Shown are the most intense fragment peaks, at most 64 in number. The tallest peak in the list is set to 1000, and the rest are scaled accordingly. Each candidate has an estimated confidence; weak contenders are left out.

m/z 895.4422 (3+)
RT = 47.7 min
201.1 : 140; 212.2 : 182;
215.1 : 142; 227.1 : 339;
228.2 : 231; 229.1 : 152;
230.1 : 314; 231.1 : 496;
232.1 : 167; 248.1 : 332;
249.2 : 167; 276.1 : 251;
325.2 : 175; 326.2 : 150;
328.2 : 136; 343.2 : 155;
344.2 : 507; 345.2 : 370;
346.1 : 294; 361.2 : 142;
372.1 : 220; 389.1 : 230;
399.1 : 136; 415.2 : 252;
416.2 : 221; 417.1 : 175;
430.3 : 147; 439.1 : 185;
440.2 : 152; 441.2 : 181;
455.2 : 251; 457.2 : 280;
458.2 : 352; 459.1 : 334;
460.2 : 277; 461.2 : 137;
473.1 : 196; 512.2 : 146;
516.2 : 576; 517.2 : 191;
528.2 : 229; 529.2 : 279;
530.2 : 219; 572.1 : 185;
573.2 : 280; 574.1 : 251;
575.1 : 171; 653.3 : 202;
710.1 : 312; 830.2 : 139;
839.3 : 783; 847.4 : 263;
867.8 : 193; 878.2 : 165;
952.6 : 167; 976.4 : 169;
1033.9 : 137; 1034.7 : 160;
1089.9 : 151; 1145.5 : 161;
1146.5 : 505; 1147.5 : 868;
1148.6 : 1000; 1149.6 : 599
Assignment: QFLTQYLGGPPLYTEEHGHPMLR [90%]
Calculated monoisotopic mass: 2683.3217 Da
Share of listed intensity explained: 31%
Cleavages seen: 11 of 22
Precursor neutral mass: 2683.305 Da
Annotation:
* 516.2 = y4
* 653.3 = y5
* 710.1 = y6
* 847.4 = y7
* 976.4 = y8
* 839.3 = y14 2+
* 867.8 = y15 2+
* 952.6 = y17 2+
* 1033.9 = y18 2+
* 1148.6 = y20 2+
* 276.1 = b2
* 389.1 = b3
* 372.1 = b3-NH3
* 473.1 = b4-NH3
* 248.1 = a2
* 361.2 = a3
* 517.2 = y4 M+1

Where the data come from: Taxon: Bacillus subtilis subsp. subtilis NCIB 3610 = ATCC 6051 = DSM 10. Proteins were subjected to digestion with trypsin. Tandem mass spectra were obtained by HCD. MS2 resolution: low (0.5 m/z tolerance).